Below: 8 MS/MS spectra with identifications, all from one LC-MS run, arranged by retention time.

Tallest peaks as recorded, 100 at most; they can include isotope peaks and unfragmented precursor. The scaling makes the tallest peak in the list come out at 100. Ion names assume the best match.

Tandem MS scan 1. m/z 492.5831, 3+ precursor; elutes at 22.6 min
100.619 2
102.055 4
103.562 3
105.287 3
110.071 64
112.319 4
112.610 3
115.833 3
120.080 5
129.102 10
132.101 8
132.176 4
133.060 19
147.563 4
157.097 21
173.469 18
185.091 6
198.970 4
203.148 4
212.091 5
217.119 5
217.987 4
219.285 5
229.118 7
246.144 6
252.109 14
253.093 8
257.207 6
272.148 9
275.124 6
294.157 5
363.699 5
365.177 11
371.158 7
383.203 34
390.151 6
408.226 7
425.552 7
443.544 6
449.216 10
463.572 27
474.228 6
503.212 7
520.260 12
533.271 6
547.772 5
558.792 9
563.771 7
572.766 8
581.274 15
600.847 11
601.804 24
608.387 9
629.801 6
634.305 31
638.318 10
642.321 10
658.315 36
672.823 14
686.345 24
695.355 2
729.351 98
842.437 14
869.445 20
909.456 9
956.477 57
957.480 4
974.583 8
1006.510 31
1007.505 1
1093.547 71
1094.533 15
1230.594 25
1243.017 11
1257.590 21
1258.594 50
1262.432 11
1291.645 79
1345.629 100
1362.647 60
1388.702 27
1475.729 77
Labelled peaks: y1 +L = 132.101, y2 +N = 246.144, y3 +H = 383.203, y4 +H = 520.260, y5 +N = 634.305, y11 = 1291.645, y12 +P = 1388.702, y12³⁺ = 463.572, b2 +SP = 185.091, b6 = 658.315, b7 +A = 729.351, b7²⁺ = 365.177, b8 +L = 842.437, b9 +N = 956.477, b11 +HH = 1230.594, b12²⁺ +N = 672.823, y2-NH3 = 229.118, y12-NH3²⁺ = 686.345, a2 = 157.097, p = 1475.729, internal NH = 252.109, internal HH = 275.124, internal SRTE = 474.228, internal NHHN = 503.212, internal PSRTEA = 642.321, imm E = 102.055, imm H = 110.071, b9 13C = 957.480
Candidates, best first:
- SPSRTEALNHHNL (confident, 99%)
Explained intensity: 51% | Cleavages seen: 9 of 12 | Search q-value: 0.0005

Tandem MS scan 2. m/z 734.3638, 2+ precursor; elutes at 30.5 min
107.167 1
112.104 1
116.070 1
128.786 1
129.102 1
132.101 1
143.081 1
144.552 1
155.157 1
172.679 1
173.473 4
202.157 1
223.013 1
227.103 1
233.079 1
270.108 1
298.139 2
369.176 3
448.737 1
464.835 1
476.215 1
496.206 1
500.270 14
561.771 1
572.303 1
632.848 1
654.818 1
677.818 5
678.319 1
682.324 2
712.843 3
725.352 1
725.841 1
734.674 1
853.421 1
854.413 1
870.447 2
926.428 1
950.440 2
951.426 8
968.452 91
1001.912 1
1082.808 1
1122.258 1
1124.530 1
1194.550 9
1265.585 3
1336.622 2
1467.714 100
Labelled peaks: y1 +L = 132.101, y5 = 500.270, b8 = 853.421, b9 +D = 968.452, b11 +PE = 1194.550, b12 +A = 1265.585, b13 +A = 1336.622, b6-NH3 = 682.324, b9-H2O = 950.440, b9-NH3 = 951.426, b9-NH3²⁺ = 476.215, p-H2O²⁺ = 725.352, p = 1467.714, internal AA = 143.081, internal PE = 227.103, internal PGD = 270.108, internal PEA = 298.139, internal PEAA = 369.176, internal PGDPE = 496.206
Candidates, best first:
- RREEGAPGDPEAAL (probable, 90%)
Explained intensity: 88% | Cleavages seen: 5 of 13 | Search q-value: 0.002 | Taxon: Homo sapiens

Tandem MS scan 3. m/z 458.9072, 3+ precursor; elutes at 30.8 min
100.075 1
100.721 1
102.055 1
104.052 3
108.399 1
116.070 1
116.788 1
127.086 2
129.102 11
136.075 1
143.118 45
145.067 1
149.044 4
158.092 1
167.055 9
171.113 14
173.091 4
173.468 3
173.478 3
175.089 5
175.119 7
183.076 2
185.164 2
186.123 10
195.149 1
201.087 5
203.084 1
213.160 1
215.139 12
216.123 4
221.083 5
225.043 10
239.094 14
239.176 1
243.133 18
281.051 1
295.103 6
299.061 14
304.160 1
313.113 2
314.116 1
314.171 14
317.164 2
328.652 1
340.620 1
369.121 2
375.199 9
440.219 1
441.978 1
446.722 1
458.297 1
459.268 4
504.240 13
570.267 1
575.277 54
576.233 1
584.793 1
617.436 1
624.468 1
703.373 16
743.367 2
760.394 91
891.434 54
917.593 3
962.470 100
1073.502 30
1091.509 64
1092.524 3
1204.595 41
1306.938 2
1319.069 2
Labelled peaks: y1 +R = 175.119, y2 +E = 304.160, y3 +A = 375.199, y4 +E = 504.240, y5 +A = 575.277, y6 +K = 703.373, y7 +G = 760.394, y8 +M = 891.434, y9 +A = 962.470, y10 +E = 1091.509, y11 +I = 1204.595, b2 +AV = 171.113, y1-NH3 = 158.092, y7-NH3 = 743.367, y10-H2O = 1073.502, a2 = 143.118, internal EA-CO = 173.091, internal AM-CO = 175.089, internal EA-H2O = 183.076, internal VI-CO = 185.164, internal GK = 186.123, internal EA = 201.087, internal AM = 203.084, internal VI = 213.160, internal IE-CO = 215.139, internal IE = 243.133, internal IEA = 314.171, internal MGK = 317.164, imm E = 102.055, imm M = 104.052
Candidates, best first:
- AVIEAMGKAEAER (confident, 99%)
Explained intensity: 83% | Cleavages seen: 11 of 12 | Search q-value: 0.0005 | Taxon: Homo sapiens

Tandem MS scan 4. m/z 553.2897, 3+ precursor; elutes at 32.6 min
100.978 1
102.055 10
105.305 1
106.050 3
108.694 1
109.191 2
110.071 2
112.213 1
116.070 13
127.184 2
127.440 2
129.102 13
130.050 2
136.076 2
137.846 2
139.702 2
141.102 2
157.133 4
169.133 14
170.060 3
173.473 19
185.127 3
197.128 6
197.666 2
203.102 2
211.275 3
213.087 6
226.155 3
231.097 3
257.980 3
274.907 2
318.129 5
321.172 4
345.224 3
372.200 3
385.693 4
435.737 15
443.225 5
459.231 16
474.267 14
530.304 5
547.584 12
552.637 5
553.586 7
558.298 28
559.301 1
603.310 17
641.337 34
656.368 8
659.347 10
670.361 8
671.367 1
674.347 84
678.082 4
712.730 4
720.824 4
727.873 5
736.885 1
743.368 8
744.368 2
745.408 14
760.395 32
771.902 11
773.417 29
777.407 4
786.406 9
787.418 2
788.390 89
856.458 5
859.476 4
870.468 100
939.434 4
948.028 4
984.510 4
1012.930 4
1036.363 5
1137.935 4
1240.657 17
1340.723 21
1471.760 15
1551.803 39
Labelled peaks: y3 +RGL = 345.224, y4 +E = 474.267, y5 +E = 603.310, y6 +A = 674.347, y7 +V = 773.417, y8 +P = 870.468, y8²⁺ = 435.737, b4 = 372.200, b5 +S = 459.231, b6 +V = 558.298, b7 +T = 659.347, b8 +E = 788.390, b9²⁺ +P = 443.225, b10 +V = 984.510, b7-H2O = 641.337, b7-H2O²⁺ = 321.172, b8-H2O²⁺ = 385.693, a6 = 530.304, a8 = 760.395, internal PV-CO = 169.133, internal PV = 197.128, internal TE-CO = 203.102, internal TE-H2O = 213.087, internal TE = 231.097, imm E = 102.055, b6 13C = 559.301
Candidates, best first:
- RSGASVTEPVAEERGL (confident, 99%)
Explained intensity: 62% | Cleavages seen: 10 of 15 | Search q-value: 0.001 | Taxon: Homo sapiens

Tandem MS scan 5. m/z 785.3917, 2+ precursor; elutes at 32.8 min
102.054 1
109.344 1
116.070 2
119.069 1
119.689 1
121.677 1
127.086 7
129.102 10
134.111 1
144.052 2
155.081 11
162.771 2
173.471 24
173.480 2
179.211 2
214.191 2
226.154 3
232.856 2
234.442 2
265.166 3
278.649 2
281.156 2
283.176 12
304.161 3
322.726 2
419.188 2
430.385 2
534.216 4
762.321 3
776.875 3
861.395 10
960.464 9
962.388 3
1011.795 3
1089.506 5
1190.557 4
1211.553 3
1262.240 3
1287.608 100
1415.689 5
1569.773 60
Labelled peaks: y2 +RE = 304.161, y3 +D = 419.188, y4 +D = 534.216, y6 +LD = 762.321, y7 +V = 861.395, y8 +V = 960.464, y9 +E = 1089.506, y10 +T = 1190.557, y11 +P = 1287.608, y12 +K = 1415.689, b2 +GP = 155.081, b3 +K = 283.176, b3-H2O = 265.166, a2 = 127.086, p-NH3²⁺ = 776.875, p = 1569.773, internal PK = 226.154, imm E = 102.054
Candidates, best first:
- GPKPTEVVLDDDRE (confident, 99%)
Explained intensity: 76% | Cleavages seen: 10 of 13 | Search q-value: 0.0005 | Taxon: Homo sapiens

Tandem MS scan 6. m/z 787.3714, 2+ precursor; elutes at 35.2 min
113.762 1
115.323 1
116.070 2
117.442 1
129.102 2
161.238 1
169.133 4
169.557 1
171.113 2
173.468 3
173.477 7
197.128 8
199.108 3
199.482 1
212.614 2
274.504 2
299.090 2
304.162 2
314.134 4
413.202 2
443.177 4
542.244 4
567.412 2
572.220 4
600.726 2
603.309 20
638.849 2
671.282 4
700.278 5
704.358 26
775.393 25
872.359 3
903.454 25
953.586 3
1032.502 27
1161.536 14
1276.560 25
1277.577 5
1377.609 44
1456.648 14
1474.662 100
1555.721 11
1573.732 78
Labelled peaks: y2 +RE = 304.162, y5 +GLE = 603.309, y6 +T = 704.358, y7 +A = 775.393, y8 +Q = 903.454, y9 +E = 1032.502, y10 +E = 1161.536, y11 +D = 1276.560, y12 +T = 1377.609, y13 +P = 1474.662, b2 +VP = 197.128, b4 +TD = 413.202, b5 +E = 542.244, b6 +E = 671.282, y13-H2O = 1456.648, a2 = 169.133, p = 1573.732, internal GL = 171.113, internal PT = 199.108, internal PTD = 314.134, internal PTDE = 443.177, internal PTDEE = 572.220, internal PTDEEQ = 700.278
Candidates, best first:
- VPTDEEQATGLERE (confident, 99%)
Explained intensity: 89% | Cleavages seen: 10 of 13 | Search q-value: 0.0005 | Taxon: Homo sapiens

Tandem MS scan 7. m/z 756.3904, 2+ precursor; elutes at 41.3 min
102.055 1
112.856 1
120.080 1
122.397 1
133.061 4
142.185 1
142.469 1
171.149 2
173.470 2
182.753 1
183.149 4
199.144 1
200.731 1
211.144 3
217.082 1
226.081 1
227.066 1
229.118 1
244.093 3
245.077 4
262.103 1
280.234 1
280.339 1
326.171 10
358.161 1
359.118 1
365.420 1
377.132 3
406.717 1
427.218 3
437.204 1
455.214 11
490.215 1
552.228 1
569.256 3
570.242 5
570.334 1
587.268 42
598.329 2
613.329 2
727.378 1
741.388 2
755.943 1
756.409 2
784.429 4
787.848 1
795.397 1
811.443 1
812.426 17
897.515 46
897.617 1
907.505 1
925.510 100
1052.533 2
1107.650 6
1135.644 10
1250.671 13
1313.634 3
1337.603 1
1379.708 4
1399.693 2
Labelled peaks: y1 +N = 133.061, y2 +E = 262.103, y3 +D = 377.132, y4 +L = 490.215, y5 +P = 587.268, y11 = 1313.634, b2 +VV = 199.144, b5 +EER = 613.329, b6 +Q = 741.388, b7 +A = 812.426, b7²⁺ = 406.717, b8 +I = 925.510, b10 +PL = 1135.644, b11 +D = 1250.671, b12 +E = 1379.708, y2-H2O = 244.093, y2-NH3 = 245.077, y3-H2O = 359.118, y5-H2O = 569.256, y5-NH3 = 570.242, b7-NH3 = 795.397, b8-H2O = 907.505, a2 = 171.149, a7 = 784.429, a8 = 897.515, a10 = 1107.650, internal IP-CO = 183.149, internal IP = 211.144, internal VE = 229.118, internal PLD = 326.171, internal VEE = 358.161, internal PLDE = 455.214, imm E = 102.055
Candidates, best first:
- VVEERQAIPLDEN (confident, 99%)
Explained intensity: 93% | Cleavages seen: 9 of 12 | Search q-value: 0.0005 | Taxon: Homo sapiens

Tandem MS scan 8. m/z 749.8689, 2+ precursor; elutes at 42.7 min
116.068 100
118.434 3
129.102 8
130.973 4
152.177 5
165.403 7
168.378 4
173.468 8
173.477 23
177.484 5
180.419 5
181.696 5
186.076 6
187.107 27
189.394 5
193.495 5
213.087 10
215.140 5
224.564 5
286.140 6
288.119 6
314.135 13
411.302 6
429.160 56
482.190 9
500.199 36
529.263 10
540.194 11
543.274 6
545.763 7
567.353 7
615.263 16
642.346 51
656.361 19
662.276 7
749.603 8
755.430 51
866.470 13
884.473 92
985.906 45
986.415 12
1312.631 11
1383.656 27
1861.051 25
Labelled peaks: y1 +P = 116.068, y2 +A = 187.107, y6 = 615.263, b5 = 543.274, b6 +V = 642.346, b7 +I = 755.430, b8 +E = 884.473, b12 = 1312.631, b13 +A = 1383.656, y5-H2O = 500.199, b8-H2O = 866.470, internal PD = 213.087, internal EGV = 286.140, internal TDA = 288.119, internal PDT = 314.135, internal PDTD = 429.160
Candidates, best first:
- IDKEGVIEPDTDAP (probable, 90%)
Explained intensity: 66% | Cleavages seen: 6 of 13 | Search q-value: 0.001

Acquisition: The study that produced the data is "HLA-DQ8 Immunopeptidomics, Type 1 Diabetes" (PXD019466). In terms of species, the sample is from Homo sapiens. Experimental condition: material: B lymphoblastoid cells (EBV-transformed), HLA-DQ8 immunopurified peptides; extract: anti-HLA-DQ immunoaffinity, acid elution. No protease step here; the peptides were measured undigested. Data were collected on Orbitrap Fusion.